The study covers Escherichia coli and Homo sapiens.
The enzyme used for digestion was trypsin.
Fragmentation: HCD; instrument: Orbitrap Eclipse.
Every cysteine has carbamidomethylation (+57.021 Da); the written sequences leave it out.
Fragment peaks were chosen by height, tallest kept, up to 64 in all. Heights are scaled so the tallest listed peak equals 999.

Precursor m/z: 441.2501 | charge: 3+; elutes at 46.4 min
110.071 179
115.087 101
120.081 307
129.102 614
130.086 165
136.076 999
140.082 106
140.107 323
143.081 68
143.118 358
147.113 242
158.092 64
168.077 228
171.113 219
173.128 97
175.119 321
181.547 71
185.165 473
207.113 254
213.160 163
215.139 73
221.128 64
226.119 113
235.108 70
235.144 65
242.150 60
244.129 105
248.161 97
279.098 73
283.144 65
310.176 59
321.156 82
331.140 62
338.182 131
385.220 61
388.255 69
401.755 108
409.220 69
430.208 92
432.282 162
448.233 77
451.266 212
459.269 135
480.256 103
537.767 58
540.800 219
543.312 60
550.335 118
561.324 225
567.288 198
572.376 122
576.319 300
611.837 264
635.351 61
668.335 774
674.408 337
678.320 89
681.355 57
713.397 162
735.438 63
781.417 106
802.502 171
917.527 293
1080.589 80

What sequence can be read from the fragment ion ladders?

At charge 3+, a precursor m/z of 441.2501 gives a neutral mass of 1320.728 Da.

With water plus a proton (19.018) as the starting point, the y ladder from the C-terminus reads:
y1 147.113: +128.095 = K
y2 248.161: +101.048 = T
y? 432.282: +184.121 = perhaps A + L/I (order unknown)
y? 561.324: +129.042 = E
y? 674.408: +113.084 = L/I
y? 802.502: +128.094 = K
y? 917.527: +115.025 = D
y? 1080.589: +163.062 = Y
Remaining mass between the last y ion and MH+: 241.15 = perhaps L/I + Q (order unknown)

b series, N-terminal end first, starting from the mass of a proton (1.007):
b2 171.113: +170.106 = perhaps A + V, or G + L/I (order unknown)
b3 242.150: +71.037 = A

Combined: {170.106}AYDKLE{184.121}TK. These steps give only the mass of each gap. L = Leu or Ile.

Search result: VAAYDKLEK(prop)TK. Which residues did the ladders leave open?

Gap 170.106 -> VA (170.106)
Gap 184.121 -> K(prop) (184.121)
The whole peptide comes to 1320.729 Da, against 1320.728 measured.

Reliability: 90%
Fragment ions: 129.102 [y(1)-H2O], 130.086 [y(1)-NH3], 136.076 [Imm-Y], 143.118 [a(2)], 147.113 [y(1)], 171.113 [b(2)], 242.150 [b(3)], 248.161 [y(2)], 401.755 [y(6) 2+], 432.282 [y(3)], 459.269 [y(7) 2+], 540.800 [y(8) 2+], 543.312 [y(4)-H2O], 561.324 [y(4)], 576.319 [y(9) 2+], 611.837 [y(10) 2+], 674.408 [y(5)], 802.502 [y(6)], 917.527 [y(7)], 1080.589 [y(8)]